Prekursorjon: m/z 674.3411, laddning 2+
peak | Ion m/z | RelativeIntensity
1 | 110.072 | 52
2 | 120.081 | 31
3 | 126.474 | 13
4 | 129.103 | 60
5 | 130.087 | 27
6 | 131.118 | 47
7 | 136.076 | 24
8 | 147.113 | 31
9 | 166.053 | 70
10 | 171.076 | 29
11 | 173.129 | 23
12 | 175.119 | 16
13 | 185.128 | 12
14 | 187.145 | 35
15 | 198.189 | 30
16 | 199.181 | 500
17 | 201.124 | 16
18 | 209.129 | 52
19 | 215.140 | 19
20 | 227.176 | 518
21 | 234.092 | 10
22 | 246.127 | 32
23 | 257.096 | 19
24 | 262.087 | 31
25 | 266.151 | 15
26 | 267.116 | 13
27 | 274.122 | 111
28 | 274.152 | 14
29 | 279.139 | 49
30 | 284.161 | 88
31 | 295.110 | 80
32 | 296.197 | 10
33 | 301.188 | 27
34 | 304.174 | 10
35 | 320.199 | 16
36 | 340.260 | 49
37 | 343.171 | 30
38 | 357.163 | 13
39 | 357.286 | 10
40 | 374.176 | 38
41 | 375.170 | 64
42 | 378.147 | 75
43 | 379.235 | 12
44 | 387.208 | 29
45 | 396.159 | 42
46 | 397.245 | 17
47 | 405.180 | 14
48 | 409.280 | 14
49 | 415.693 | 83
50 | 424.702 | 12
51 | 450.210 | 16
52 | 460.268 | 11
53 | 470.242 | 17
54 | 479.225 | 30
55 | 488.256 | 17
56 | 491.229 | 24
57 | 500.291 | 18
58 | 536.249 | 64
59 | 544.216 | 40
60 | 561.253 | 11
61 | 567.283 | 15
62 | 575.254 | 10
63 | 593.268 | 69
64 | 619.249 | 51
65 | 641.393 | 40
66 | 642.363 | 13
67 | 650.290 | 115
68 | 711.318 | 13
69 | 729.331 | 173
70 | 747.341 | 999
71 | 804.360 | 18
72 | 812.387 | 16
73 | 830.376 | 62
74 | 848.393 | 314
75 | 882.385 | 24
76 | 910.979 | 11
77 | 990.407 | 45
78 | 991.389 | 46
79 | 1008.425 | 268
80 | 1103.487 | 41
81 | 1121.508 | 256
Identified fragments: y1 147.113, y4 479.225, y5 536.249, y6 593.268, y7 650.290, y8 747.341, y8++ 374.176, y9 848.393, y9++ 424.702, y10 1008.425, y11 1121.508, y11++ 561.253, b2 227.176, b3 340.260, b4 500.291, y1-H2O 129.103, y1-NH3 130.087, y3-NH3 405.180, y9-H2O 830.376, y9-H2O++ 415.693, y10-H2O 990.407, y10-NH3 991.389, y11-H2O 1103.487, a2 199.181, int C[+57.0215]T-CO 234.092, int IC[+57.0215]-CO 246.127, int C[+57.0215]T 262.087, int IC[+57.0215] 274.122, int IC[+57.0215]T-H2O 357.163, int IC[+57.0215]T 375.170, int IIC[+57.0215] 387.208, int IIC[+57.0215]T 488.256, int PGGGGW[+31.9898] 544.216
Plausible peptides:
#1 IIIC[+57.0215]TPGGGGW[+31.9898]GK	85%
Modifications: carbamidomethylation on C4 and dioxidation on W11
Calculated monoisotopic mass: 1346.6653 Da
Precursor error: +1.8 ppm
Explained intensity: 73%
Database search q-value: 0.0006
Neutral mass: 1346.668 Da
Order not shown by the fragments: G10-G12

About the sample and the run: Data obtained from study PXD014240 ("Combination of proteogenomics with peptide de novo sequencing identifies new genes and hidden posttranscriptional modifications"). Source organism: Sordaria macrospora. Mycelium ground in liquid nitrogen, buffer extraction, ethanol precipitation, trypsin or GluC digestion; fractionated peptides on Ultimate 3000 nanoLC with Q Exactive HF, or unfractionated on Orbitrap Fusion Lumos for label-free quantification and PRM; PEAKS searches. The sample: strain: R19027 (wild type); genotype: wild type; genome: PRJNA391581; material: mycelium; time: 7 days; medium: BMM liquid medium; method: trypsin digestion, pH 8. Proteolysis was carried out with trypsin.